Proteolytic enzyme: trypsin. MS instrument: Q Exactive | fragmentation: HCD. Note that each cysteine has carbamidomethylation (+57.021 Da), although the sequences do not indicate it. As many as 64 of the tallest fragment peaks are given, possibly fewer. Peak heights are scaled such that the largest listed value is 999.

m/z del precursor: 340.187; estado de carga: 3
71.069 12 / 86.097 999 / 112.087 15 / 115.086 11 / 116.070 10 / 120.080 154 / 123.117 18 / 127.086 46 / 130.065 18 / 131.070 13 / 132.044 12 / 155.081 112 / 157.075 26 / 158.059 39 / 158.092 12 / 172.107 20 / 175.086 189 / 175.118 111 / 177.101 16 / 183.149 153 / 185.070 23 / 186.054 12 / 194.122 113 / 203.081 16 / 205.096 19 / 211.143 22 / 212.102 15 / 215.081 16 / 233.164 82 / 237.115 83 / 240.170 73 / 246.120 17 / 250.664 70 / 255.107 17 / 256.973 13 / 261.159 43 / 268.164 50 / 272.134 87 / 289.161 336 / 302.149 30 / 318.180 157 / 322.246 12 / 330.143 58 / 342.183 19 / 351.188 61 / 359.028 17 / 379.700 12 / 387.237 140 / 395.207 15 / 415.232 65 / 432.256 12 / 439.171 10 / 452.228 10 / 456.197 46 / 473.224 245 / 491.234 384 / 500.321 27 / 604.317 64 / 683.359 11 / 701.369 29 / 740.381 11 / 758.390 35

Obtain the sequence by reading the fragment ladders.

The precursor m/z of 340.187 at charge 3+ translates to a neutral mass of 1017.539 Da.

We read the y series from the C-terminus, starting from water plus a proton (19.018):
y1 175.118: +156.100 = R
y2 289.161: +114.043 = N
y? 491.234: +202.073 = tentatively A + M, or D + S, order unknown
y? 604.317: +113.083 = L/I
y? 701.369: +97.052 = P
y? 758.390: +57.021 = G
From the final y ion to the full peptide (MH+): 260.16 = tentatively F + L/I, order unknown

Starting from a proton (1.007), the b series reads from the N-terminus:
b2 261.159: +260.152 = tentatively F + L/I, order unknown
b3 318.180: +57.021 = G
b4 415.232: +97.052 = P

Sequence with mass gaps: (260.152 Da)GPL(202.073 Da)NR. Leu and Ile weigh the same, so both are written L.

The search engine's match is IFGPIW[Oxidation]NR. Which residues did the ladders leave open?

IF weighs 260.152, for the gap of 260.152.
W[Oxidation] weighs 202.074, for the gap of 202.073.
Peptide mass: 1017.540 Da (calculated).

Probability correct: 0.90
Labelled peaks: imm(L/I) (86.097) | y3 (491.234) | y2 (289.161) | y3-H2O (473.224) | b3 (318.180) | imm(F) (120.080) | internal PI-CO (183.149) | a4 (387.237) | internal GP (155.081) | y1 (175.118) | y2-NH3 (272.134) | a2 (233.164) | b4 (415.232) | y4 (604.317) | y5 2+ (351.188) | internal GPI (268.164) | internal GP-CO (127.086) | b2 (261.159) | y6 (758.390) | internal FGP (302.149) | y5 (701.369) | internal PI (211.143) | internal FG (205.096) | y3 2+ (246.120) | internal FG-CO (177.101) | imm(R-NH3) (112.087) | y6 2+ (379.700) | y1-NH3 (158.092)